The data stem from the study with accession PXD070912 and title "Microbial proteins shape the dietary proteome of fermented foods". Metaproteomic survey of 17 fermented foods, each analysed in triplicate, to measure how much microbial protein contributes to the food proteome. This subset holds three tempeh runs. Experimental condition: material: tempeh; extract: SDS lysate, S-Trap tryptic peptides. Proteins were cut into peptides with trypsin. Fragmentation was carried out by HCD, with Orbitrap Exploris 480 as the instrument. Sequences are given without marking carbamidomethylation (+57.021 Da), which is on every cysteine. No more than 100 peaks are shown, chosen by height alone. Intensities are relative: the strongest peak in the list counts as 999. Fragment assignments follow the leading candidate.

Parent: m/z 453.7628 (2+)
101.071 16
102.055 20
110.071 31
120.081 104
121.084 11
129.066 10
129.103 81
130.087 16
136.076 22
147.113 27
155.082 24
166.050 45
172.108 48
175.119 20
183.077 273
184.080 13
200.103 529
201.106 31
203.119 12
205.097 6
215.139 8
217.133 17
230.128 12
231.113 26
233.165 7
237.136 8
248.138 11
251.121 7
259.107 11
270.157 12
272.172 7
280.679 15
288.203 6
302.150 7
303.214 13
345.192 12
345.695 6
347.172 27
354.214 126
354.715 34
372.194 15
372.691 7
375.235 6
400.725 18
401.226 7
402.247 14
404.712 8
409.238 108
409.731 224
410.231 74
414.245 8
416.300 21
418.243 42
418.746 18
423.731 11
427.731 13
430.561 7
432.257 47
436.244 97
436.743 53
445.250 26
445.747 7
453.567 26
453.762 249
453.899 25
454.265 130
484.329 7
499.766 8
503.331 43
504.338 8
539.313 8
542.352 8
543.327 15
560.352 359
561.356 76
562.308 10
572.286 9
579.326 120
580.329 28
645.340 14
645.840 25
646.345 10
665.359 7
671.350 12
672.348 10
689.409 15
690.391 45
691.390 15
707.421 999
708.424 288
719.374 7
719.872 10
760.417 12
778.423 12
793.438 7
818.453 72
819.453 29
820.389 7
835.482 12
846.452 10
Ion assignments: y1 = 147.113 | y2 = 303.214 | y3 = 416.300 | y4 = 503.331 | y5 = 560.352 | y5²⁺ = 280.679 | y6 = 707.421 | y6²⁺ = 354.214 | y7 = 835.482 | y7²⁺ = 418.243 | b2 = 200.103 | b3 = 347.172 | b7 = 760.417 | y1-H2O = 129.103 | y1-NH3 = 130.087 | y5-NH3 = 543.327 | y6-H2O = 689.409 | y6-NH3 = 690.391 | y7-NH3 = 818.453 | y7-H2O²⁺ = 409.238 | y7-NH3²⁺ = 409.731 | b2-NH3 = 183.077 | b7-NH3²⁺ = 372.194 | a2 = 172.108 | precursor-NH3²⁺ = 445.250 | precursor²⁺ = 453.762 | int(FG) = 205.097 | int(GSLR) = 414.245 | imm. Q = 101.071 | imm. F = 120.081 | imm. F iso1 = 121.084 | b2-NH3 iso1 = 184.080 | b2 iso1 = 201.106 | y6²⁺ iso1 = 354.715 | y7-NH3²⁺ iso1 = 410.231 | y7²⁺ iso1 = 418.746 | precursor²⁺ iso1 = 454.265 | y4 iso1 = 504.338 | y5 iso1 = 561.356 | y6-NH3 iso1 = 691.390 | y6 iso1 = 708.424 | y7-NH3 iso1 = 819.453
Best match: AQFGSLRK (prob. 0.99)
Mods: none; Elemental formula: C40H67N13O11; Intensity explained: 81%; Cleavages seen: 7 of 7; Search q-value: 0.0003; Neutral mass: 905.511 Da; Specificity: one end was not made by the enzyme; Residues whose order the peaks leave open: none